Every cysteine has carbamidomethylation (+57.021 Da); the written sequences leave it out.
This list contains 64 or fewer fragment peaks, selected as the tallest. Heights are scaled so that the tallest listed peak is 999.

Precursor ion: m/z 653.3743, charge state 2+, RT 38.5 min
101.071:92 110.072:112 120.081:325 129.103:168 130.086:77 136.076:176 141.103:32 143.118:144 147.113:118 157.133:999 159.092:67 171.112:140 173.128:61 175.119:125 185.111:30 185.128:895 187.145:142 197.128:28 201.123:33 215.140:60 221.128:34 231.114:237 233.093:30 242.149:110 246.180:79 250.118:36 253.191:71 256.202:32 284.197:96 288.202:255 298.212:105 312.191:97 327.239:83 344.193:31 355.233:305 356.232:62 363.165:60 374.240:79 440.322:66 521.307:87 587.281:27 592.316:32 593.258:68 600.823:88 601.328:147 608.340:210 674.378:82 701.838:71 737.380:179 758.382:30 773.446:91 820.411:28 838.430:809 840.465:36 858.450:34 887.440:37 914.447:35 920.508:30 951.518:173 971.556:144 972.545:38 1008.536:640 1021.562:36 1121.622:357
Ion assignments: 147.113 = y1 | 246.180 = y2 | 374.240 = y3 | 521.307 = y4 | 608.340 = y5 | 737.380 = y6 | 838.430 = y7 | 951.518 = y8 | 1008.536 = y9 | 1121.622 = y10 | 185.128 = b2 | 298.212 = b3 | 355.233 = b4 | 129.103 = y1-H2O | 130.086 = y1-NH3 | 356.232 = y3-H2O | 157.133 = a2 | 327.239 = a4 | 143.118 = LG-CO internal | 171.112 = LG internal | 187.145 = IT-CO internal | 197.128 = IT-H2O internal | 215.140 = IT internal | 284.197 = ILG internal | 363.165 = SFQ internal | 101.071 = immonium Q | 120.081 = immonium F
Putative IDs:
- AILGITESFQVK	0.99
Modifications: none
Molecular formula: C60H100N14O18
Mass error: +0.0 ppm
Matched intensity: 71%
Bond coverage: 10 of 11
Organism: Homo sapiens
Stretches of unproven order: A1-I2

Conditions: In terms of species, the sample is from Homo sapiens. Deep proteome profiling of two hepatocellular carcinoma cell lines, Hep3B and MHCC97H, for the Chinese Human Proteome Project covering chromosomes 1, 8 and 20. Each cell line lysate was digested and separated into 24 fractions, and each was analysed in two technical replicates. Experimental condition: run type: fraction series; strain: MHCC97H; material: cells; health: hepatocellular carcinoma; method: Q Exactive, data-dependent LC-MS/MS; fraction: fraction 14. Ions fragmented via HCD.